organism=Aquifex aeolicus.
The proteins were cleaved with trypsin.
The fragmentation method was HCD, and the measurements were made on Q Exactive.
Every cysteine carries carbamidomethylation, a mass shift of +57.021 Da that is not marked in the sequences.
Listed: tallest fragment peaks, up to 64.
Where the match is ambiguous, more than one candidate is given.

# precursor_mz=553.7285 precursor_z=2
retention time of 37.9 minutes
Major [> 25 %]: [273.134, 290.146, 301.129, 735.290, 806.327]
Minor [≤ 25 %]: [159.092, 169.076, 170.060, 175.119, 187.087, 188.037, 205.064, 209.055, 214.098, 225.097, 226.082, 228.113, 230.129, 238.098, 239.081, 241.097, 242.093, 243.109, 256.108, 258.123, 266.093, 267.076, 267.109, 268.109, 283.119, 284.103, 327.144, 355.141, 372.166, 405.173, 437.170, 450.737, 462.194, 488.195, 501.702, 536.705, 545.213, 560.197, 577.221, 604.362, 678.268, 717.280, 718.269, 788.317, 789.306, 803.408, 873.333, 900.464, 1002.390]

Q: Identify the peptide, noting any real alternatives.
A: NWAGTDGDDR [99%]

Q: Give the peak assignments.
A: y1 at 175.119, y2 at 290.146, y3 at 405.173, y4 at 462.194, y5 at 577.221, y6 at 678.268, y7 at 735.290, y8 at 806.327, b2 at 301.129, b3 at 372.166, y5-NH3 at 560.197, y7-H2O at 717.280, y7-NH3 at 718.269, y8-H2O at 788.317, y8-NH3 at 789.306, y9-NH3^2 at 488.195, b2-H2O at 283.119, b2-NH3 at 284.103, b3-NH3 at 355.141, a2 at 273.134, precursor-NH3^2 at 545.213, internal WA-CO at 230.129, internal WA at 258.123, imm W at 159.092

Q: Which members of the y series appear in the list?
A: y1, y2, y3, y4, y5, y6, y7 and y8.

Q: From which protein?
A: Porin (aq_1862, O67714), residues 286 to 295.